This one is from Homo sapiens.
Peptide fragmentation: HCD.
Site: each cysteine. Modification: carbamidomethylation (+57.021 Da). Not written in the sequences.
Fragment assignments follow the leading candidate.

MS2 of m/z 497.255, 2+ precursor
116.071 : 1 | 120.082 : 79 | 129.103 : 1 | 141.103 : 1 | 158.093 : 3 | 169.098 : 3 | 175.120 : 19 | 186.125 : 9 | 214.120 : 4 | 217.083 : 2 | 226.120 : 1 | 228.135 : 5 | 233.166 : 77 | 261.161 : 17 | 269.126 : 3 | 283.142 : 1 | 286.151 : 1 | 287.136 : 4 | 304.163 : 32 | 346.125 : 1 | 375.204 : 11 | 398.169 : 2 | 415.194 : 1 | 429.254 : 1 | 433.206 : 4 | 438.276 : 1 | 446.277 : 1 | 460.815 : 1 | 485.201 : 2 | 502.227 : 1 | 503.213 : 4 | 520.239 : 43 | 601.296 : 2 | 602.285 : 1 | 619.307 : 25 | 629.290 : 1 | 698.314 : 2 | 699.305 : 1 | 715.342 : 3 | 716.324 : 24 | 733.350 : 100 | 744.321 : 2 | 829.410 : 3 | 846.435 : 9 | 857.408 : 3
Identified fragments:
- y1 +R, 175.120
- y2 +E, 304.163
- y3 +E, 433.206
- y4 +S, 520.239
- y5 +V, 619.307
- y6 +N, 733.350
- y7 +L, 846.435
- b2 +FL, 261.161
- b3 +N, 375.204
- y1-NH3, 158.093
- y2-H2O, 286.151
- y2-NH3, 287.136
- y3-H2O, 415.194
- y4-H2O, 502.227
- y4-NH3, 503.213
- y5-H2O, 601.296
- y5-NH3, 602.285
- y6-H2O, 715.342
- y6-NH3, 716.324
- y7-NH3, 829.410
- a2, 233.166
- int NV-CO, 186.125
- int NV, 214.120
- int SE, 217.083
- int LN, 228.135
- int SEE, 346.125
- Imm-F, 120.082
Matches: {"FLNVSEER": 0.99}
Formula: C43H68N12O15; Calculated monoisotopic mass: 992.4927 Da; Bonds covered: 7 of 7; Protein match: Histone-lysine N-methyltransferase SMYD1 (SMYD1, Q8NB12); Neutral mass: 992.495 Da